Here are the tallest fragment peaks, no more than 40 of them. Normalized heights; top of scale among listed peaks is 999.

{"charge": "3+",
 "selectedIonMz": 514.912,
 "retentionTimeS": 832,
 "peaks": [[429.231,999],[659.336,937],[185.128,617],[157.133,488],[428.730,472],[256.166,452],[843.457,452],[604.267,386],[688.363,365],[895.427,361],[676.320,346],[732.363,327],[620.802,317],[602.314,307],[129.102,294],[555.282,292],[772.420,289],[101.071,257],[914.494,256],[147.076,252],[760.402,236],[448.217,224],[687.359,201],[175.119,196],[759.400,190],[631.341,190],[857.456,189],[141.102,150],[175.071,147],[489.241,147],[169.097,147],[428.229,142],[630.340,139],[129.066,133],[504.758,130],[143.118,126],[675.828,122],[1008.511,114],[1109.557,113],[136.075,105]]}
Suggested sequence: SSQMTLYKDEQGR
ID confidence: secure
Elemental formula: C63H103N19O24S; Theoretical neutral mass: 1541.7144 Da; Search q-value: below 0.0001; Neutral mass: 1541.714 Da; Stretches of unproven order: E10-G12
Marked peaks: y5 604.267 | y7 895.427 | y11-NH3^2+ 676.320 | y6 732.363 | y10^2+ 620.802 | y9^2+ 555.282 | immonium Q 101.071 | a2 147.076 | y7^2+ 448.217 | y1 175.119 | b2 175.071 | y4 489.241 | y8^2+ 504.758 | y11-H2O^2+ 675.828 | y8 1008.511 | y9 1109.557 | immonium Y 136.075

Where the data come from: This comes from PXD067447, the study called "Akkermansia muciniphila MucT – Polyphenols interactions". The sample is from Akkermansia muciniphila ATCC BAA-835. Recorded for this sample: strain: MucT (ATCC BAA-835); material: cells; medium: basal medium; treatment: vehicle control; time: 21 h. Digested with trypsin. The instrument in this experiment was Orbitrap Exploris 480; ions were fragmented by HCD.